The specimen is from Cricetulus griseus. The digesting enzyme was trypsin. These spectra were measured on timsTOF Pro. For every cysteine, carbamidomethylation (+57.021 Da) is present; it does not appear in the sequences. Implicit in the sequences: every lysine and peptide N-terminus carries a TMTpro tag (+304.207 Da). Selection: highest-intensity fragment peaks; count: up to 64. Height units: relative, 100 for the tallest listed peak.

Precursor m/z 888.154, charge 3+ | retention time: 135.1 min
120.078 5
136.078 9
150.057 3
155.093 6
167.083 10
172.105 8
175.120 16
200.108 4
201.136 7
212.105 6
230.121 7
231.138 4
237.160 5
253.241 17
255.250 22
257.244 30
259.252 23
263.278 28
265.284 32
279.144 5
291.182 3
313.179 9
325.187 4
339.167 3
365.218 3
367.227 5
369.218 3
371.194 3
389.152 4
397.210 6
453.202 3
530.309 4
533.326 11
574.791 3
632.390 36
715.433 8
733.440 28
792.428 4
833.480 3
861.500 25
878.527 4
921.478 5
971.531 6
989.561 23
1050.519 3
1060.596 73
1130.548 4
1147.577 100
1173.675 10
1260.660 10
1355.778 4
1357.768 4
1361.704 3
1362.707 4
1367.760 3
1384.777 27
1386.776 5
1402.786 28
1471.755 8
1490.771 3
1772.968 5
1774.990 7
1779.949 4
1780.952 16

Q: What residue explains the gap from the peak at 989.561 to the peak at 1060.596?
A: The observed gap, 71.035, agrees with the residue mass of alanine (A), 71.037.

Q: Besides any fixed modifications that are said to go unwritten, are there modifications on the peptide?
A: No, none.

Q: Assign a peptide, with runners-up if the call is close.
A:
1) VEVTQQALQTLPEENYQVLR | 99%

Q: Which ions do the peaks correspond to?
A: y9 (1147.577); b7 (1060.596); b3 (632.390); b10 (1402.786); b4 (733.440); b10-H2O (1384.777); b5 (861.500); b6 (989.561); y1 (175.120); b2 (533.326); y10 (1260.660); b8 (1173.675); imm Y (136.078); b4-H2O (715.433); y12-H2O (1471.755); y7 (921.478); y6 (792.428); y9-NH3 (1130.548); y8 (1050.519); y11 (1361.704)

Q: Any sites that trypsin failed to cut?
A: No, none.

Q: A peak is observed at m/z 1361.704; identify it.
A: The peak at m/z 1361.704 is assigned to y11, which represents the last 11 residues (TLPEENYQVLR), charge 1+.

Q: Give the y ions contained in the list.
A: y1, y6, y7, y8, y9, y10 and y11.

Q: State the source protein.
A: Rho GTPase-activating protein 1 (Arhgap1, G3GYJ1), residues 350 to 369.